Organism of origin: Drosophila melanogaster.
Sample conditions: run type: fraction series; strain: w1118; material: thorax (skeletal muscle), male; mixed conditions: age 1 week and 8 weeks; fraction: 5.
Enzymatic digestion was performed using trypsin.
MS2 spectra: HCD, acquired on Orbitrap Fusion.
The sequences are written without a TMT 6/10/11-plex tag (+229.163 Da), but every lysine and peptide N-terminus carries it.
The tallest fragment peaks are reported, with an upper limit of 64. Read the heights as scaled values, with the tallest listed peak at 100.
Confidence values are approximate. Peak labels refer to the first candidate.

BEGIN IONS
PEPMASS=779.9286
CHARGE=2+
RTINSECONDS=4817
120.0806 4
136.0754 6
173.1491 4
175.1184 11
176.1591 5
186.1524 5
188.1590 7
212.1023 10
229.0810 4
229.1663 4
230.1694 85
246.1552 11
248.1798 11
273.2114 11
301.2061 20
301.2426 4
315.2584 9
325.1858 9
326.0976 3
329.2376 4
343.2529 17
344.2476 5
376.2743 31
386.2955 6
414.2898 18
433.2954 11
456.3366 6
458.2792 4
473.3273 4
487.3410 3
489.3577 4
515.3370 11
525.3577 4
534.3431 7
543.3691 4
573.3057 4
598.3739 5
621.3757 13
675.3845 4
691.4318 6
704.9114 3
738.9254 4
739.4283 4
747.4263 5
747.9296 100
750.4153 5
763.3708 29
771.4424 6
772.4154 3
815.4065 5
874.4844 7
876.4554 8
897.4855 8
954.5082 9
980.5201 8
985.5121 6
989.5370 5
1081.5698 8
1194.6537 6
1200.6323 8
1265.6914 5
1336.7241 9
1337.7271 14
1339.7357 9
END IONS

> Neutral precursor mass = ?
1557.843 Da = 2 × (m/z − 1.00728).

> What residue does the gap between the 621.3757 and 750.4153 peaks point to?
Spacing 129.0396 -> glutamate (E), residue mass 129.0426.

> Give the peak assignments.
y1 = 376.2743, y2 = 433.2954, y3 = 534.3431, y4 = 621.3757, y5 = 750.4153, y6 = 897.4855, b1 = 301.2061, b2 = 414.2898, b3 = 515.3370, y7-CH4SO = 980.5201, y8-CH4SO = 1081.5698, y9-CH4SO = 1194.6537, b4-CH4SO = 598.3739, b6-CH4SO = 874.4844, a1 = 273.2114, a2 = 386.2955, a3 = 487.3410, precursor-CH4SO^2+ = 747.9296, imm. F = 120.0806, tag ion = 230.1694

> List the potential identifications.
ALTM[Oxidation]FESTGK
Certainty: very high

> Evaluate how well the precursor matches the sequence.
The theoretical m/z is 779.9312, which gives an error of -3.3 ppm.